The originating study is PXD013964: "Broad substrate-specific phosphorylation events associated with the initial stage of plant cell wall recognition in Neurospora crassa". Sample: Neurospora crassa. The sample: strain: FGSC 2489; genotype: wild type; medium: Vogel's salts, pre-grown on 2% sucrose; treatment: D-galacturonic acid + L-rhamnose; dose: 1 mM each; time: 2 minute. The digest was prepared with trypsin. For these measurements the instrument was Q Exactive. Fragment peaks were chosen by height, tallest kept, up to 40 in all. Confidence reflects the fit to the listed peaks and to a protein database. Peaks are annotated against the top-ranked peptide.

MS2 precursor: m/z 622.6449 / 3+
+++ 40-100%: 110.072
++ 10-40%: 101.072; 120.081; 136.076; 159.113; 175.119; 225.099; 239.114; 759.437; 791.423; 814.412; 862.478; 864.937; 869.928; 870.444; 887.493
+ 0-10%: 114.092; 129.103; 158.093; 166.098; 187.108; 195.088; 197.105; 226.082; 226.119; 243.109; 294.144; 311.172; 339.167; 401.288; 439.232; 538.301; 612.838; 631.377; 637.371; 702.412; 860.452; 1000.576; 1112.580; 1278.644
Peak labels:
- 101.072: immonium Q
- 110.072: immonium H
- 120.081: immonium F
- 136.076: immonium Y
- 158.093: y1-NH3
- 175.119: y1
- 226.119: int. PQ
- 239.114: b2
- 791.423: y6
- 814.412: y13++
- 864.937: y14++
- 1278.644: y10-NH3
Peptide call: HTGFQANYRPQMFIR (90%)
Modifications: none | Elemental formula: C84H124N26O21S | Bond coverage: 4 of 14 | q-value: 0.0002 | Measured neutral mass: 1864.913 Da | Residues whose order the peaks leave open: G3-R9, P10-I14